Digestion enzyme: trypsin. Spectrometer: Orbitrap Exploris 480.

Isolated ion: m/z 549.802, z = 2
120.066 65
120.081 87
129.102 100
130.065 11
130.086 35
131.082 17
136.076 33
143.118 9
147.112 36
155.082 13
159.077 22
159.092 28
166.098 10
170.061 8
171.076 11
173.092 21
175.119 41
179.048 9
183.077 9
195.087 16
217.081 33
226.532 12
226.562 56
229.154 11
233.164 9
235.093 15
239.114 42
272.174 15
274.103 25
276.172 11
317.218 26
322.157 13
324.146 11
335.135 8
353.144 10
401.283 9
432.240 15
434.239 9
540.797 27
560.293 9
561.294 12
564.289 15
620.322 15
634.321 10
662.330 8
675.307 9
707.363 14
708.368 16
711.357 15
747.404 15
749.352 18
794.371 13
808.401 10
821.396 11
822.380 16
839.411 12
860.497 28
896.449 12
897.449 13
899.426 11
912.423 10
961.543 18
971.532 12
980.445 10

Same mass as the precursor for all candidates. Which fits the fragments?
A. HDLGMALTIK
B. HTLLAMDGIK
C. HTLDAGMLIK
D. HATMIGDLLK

B, sequence HTLLAMDGIK. The counts of b and y ions that match are 3 for A, 9 for B, 6 for C and 3 for D.

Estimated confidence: 99%
Explained peaks: 129.102 is y1-18, 130.086 is y1-17, 147.112 is y1, 239.114 is b2, 317.218 is y3, 432.240 is y4, 540.797 is p-18^2, 634.321 is y6, 747.404 is y7, 821.396 is b8-18, 839.411 is b8, 860.497 is y8, 961.543 is y9